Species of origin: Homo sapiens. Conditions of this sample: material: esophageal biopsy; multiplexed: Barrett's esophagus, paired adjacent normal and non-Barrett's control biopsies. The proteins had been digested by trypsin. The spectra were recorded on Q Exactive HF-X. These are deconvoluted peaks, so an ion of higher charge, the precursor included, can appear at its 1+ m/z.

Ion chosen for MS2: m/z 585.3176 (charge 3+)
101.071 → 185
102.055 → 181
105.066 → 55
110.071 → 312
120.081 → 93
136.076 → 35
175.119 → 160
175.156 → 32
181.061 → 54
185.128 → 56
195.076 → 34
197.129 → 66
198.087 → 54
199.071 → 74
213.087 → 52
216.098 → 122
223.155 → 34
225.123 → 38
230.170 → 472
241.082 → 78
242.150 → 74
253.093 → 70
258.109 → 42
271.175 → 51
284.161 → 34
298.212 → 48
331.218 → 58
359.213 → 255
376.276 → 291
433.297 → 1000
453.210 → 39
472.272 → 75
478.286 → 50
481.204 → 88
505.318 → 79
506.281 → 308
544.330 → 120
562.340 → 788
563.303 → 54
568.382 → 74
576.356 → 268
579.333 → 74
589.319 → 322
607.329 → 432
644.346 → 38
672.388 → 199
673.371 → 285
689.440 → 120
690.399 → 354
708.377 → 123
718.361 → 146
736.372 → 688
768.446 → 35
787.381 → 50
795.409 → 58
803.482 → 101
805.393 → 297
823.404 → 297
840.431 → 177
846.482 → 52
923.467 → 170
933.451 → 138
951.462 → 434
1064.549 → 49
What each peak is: 376.276 -> y1 +K(tmt) | 433.297 -> y2 +G | 562.340 -> y3 +E | 690.399 -> y4 +Q | 803.482 -> y5 +L | 359.213 -> b1 +(tmt)-E | 506.281 -> b2 +F | 607.329 -> b3 +T | 736.372 -> b4 +E | 823.404 -> b5 +S | 951.462 -> b6 +Q | 1064.549 -> b7 +L | 544.330 -> y3-H2O | 672.388 -> y4-H2O | 673.371 -> y4-NH3 | 589.319 -> b3-H2O | 718.361 -> b4-H2O | 805.393 -> b5-H2O | 933.451 -> b6-H2O | 331.218 -> a1 | 478.286 -> a2 | 579.333 -> a3 | 708.377 -> a4 | 795.409 -> a5 | 923.467 -> a6 | 198.087 -> internal SQ-H2O | 216.098 -> internal SQ | 242.150 -> internal QL | 258.109 -> internal QE | 101.071 -> imm(Q) | 102.055 -> imm(E) | 120.081 -> imm(F) | 230.170 -> tag ion
ID: (tmt)-EFTESQLQEGK(tmt)
Estimated probability: 0.99
Alternatives: n/a
PTMs: a TMT 6/10/11-plex tag on the N-terminus and a TMT 6/10/11-plex tag on K11 | Chemical formula: C71[13C]8H126N16[15N]2O26 | Calculated mass: 1752.9300 Da | Precursor mass error: +0.6 ppm | Intensity explained: 77% | Cleavages seen: 10 of 10 | Species: Homo sapiens | Stretches of unproven order: none